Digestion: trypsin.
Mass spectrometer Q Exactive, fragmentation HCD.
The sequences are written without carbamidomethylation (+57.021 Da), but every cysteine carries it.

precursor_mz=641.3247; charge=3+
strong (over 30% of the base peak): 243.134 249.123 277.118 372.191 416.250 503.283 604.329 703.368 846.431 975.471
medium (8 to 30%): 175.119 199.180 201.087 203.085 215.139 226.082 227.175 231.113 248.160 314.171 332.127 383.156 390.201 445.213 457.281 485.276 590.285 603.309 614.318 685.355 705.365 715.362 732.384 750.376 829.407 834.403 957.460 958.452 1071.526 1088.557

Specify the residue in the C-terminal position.
Residue: lysine (K).

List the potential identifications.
{"EFLIEAMLENQTSPATK": "99%"}

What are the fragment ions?
199.180 int(LI-CO); 201.087 int(EA); 203.085 int(AM); 215.139 int(IE-CO); 227.175 int(LI); 243.134 int(IE); 248.160 y2; 249.123 a2; 277.118 b2; 314.171 int(IEA); 332.127 int(EAM); 372.191 b3-H2O; 390.201 b3; 416.250 y4; 445.213 int(IEAM); 485.276 b4-H2O; 503.283 b4; 604.329 y6; 614.318 b5-H2O; 685.355 b6-H2O; 703.368 b6; 715.362 y7-NH3; 732.384 y7; 829.407 y8-NH3; 834.403 b7; 846.431 y8; 957.460 y9-H2O; 958.452 y9-NH3; 975.471 y9; 1071.526 y10-NH3; 1088.557 y10

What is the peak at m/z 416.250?
That peak, m/z 416.250, is y4: the last 4 residues (PATK), charge 1+.

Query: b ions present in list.
b2, b3, b4, b6 and b7.

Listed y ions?
y2, y4, y6, y7, y8, y9 and y10.

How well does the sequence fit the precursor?
With a calculated m/z of 641.3240, the error comes to +1.0 ppm.